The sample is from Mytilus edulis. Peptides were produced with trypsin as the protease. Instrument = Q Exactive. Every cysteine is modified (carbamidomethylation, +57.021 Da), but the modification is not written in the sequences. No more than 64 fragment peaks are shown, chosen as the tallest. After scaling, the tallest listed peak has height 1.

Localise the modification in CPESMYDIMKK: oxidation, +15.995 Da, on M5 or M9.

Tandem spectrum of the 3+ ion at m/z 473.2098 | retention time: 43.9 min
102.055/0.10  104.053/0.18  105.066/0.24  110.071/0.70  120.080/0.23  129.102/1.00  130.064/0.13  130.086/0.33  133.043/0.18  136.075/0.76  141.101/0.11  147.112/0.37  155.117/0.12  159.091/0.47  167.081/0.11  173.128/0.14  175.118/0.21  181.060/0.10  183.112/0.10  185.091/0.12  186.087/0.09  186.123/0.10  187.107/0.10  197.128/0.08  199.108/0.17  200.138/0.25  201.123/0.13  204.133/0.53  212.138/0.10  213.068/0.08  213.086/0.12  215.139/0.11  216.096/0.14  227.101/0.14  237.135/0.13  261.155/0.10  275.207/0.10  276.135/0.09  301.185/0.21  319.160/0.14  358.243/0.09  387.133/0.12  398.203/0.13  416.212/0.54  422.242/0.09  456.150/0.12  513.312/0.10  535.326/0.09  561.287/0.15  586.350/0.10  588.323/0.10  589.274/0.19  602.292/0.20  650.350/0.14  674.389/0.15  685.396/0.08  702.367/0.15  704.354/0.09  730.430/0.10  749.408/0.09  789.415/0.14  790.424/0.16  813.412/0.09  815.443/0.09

Take y3 at 422.242, y4 at 535.326 and y5 at 650.350: this evidence fits M9 and not M5. The modification resides on M9; written in full, CPESMYDIM(ox)KK.

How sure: 99%
Ions assigned: 102.055: Imm-E, 104.053: Imm-M, 129.102: y1-H2O, 130.086: y1-NH3, 133.043: a1, 136.075: Imm-Y, 147.112: y1, 275.207: y2, 358.243: y3-CH4SO, 387.133: b3, 398.203: y6-H2O^2, 422.242: y3, 456.150: b4-H2O, 535.326: y4, 586.350: y5-CH4SO, 650.350: y5, 813.412: y6